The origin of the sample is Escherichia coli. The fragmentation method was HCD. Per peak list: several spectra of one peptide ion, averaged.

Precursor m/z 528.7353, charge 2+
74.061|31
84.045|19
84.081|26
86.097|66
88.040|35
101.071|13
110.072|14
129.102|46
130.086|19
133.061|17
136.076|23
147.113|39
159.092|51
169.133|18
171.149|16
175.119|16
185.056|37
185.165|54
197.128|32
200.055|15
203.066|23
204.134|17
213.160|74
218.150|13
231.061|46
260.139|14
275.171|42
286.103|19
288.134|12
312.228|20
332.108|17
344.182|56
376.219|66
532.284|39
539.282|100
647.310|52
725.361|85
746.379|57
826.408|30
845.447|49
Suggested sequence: DN[Deamidated]TWYTGAK (prob. 0.99)
Modified residues: deamidation on N2; Theoretical neutral mass: 1055.4560 Da; Cleavages seen: 7 of 8; Source protein: Outer membrane protein A (ompA, P0A910); Location: 25-33; Taxon: Escherichia coli; Residues the ladder does not order: D1-N2
Peak assignments: 74.061 (imm. T) | 84.081 (imm. K-NH3) | 88.040 (a1) | 129.102 (y1-H2O) | 130.086 (y1-NH3) | 136.076 (imm. Y) | 147.113 (y1) | 159.092 (imm. W) | 203.066 (a2) | 218.150 (y2) | 231.061 (b2) | 260.139 (int TW-CO) | 275.171 (y3) | 288.134 (int TW) | 332.108 (b3) | 376.219 (y4) | 539.282 (y5) | 725.361 (y6) | 826.408 (y7)